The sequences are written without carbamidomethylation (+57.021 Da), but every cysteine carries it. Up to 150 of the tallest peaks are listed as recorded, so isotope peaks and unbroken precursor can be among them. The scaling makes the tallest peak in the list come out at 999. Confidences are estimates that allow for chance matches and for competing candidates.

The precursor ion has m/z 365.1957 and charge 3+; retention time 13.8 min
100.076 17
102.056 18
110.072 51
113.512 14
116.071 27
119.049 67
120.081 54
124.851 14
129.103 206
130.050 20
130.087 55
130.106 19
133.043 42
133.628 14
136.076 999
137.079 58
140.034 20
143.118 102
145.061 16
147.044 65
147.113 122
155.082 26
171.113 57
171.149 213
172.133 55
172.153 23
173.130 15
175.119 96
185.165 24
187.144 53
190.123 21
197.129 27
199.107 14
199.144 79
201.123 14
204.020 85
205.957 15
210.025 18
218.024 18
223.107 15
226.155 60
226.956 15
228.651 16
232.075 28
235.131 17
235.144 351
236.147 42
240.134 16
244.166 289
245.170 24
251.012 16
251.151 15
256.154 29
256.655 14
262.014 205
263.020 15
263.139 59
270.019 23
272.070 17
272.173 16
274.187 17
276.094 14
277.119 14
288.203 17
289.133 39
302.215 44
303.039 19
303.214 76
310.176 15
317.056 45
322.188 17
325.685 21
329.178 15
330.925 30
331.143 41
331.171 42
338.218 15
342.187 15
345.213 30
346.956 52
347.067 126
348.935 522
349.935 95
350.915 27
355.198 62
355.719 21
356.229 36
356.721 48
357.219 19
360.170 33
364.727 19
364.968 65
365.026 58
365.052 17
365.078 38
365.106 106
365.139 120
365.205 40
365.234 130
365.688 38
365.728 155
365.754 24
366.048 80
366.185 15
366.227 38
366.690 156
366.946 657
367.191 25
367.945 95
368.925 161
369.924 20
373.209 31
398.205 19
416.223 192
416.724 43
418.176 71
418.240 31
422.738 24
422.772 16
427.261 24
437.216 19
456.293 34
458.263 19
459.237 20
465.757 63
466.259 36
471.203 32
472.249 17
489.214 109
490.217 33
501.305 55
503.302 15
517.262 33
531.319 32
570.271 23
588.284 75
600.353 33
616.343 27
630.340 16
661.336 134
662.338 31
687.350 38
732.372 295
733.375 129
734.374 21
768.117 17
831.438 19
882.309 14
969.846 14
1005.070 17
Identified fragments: 147.113: y1 +K, 244.166: y2 +P, 373.209: y3 +E, 501.305: y4 +K, 661.336: y5 +C, 331.171: y5(2+), 732.372: y6 +A, 831.438: y7 +V, 416.223: y7(2+), 465.757: y8(2+) +V, 263.139: b2 +YV, 129.103: y1-H2O, 130.087: y1-NH3, 226.155: y2-H2O, 355.198: y3-H2O, 235.144: a2, 331.143: internal VAC, 360.170: internal ACK, 418.176: internal CKE, 459.237: internal VACK, 489.214: internal ACKE, 102.056: immonium E, 133.043: immonium C(cam), 136.076: immonium Y, 130.106: y1-H2O+i, 137.079: immonium Y+i, 236.147: a2+i, 245.170: y2+i, 416.724: y7(2+)+i, 466.259: y8(2+)+i, 490.217: internal ACKE+i, 662.338: y5+i, 733.375: y6+i, 734.374: y6+2i
Proposed peptide: YVVACKEPK 0.99
Calculated monoisotopic mass: 1092.5638 Da; Precursor mass error: +1.4 ppm; Bond coverage: 8 of 8; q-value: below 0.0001; Source protein: SAGA-associated factor 29 (SGF29, Q96ES7); Location: 283-291; Organism: Homo sapiens; Observed mass: 1092.565 Da; Order not fixed by the main ion series: none

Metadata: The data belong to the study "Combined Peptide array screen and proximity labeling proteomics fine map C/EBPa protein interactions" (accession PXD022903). Organism: Homo sapiens. Recorded for this sample: strain: NB4; material: cells; extract: neutravidin pulldown of biotinylated proteins; method: BioID, label-free DDA, Q Exactive HF-X. Proteolytic enzyme: trypsin. Acquired with HCD fragmentation.